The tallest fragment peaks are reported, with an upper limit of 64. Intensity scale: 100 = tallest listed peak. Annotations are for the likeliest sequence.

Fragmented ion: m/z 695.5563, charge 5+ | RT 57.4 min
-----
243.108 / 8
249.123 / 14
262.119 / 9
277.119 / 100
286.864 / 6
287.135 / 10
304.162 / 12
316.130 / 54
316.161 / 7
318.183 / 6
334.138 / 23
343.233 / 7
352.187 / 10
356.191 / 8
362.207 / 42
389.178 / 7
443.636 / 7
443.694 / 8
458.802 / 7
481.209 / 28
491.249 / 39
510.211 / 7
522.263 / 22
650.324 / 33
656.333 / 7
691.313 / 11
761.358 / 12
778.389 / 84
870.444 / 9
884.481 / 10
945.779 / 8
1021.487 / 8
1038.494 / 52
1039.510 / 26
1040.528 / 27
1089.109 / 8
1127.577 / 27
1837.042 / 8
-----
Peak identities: 304.162 [y2 +ER], 522.263 [y4 +AF], 650.324 [y5 +Q], 778.389 [y6 +Q], 1038.494 [y8 +PY], 691.313 [b5], 287.135 [y2-NH3], 761.358 [y6-NH3], 1021.487 [y8-NH3], 1127.577 [b9-NH3], 243.108 [internal GAN], 316.161 [internal PAF], 318.183 [internal FIG], 356.191 [internal NQI], 389.178 [internal PYQ], 1039.510 [y8 M+1], 1040.528 [y8 M+2]
Suggested sequence: RYENQILNIHHSFLPAFIGANPYQQAFER
Match probability: 60%
Other possibilities: something unlisted (40%)
Measured neutral mass: 3472.745 Da

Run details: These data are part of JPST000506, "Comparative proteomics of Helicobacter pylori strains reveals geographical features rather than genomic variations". Conditions of this sample: organism: Helicobacter pylori. The digesting enzyme was trypsin.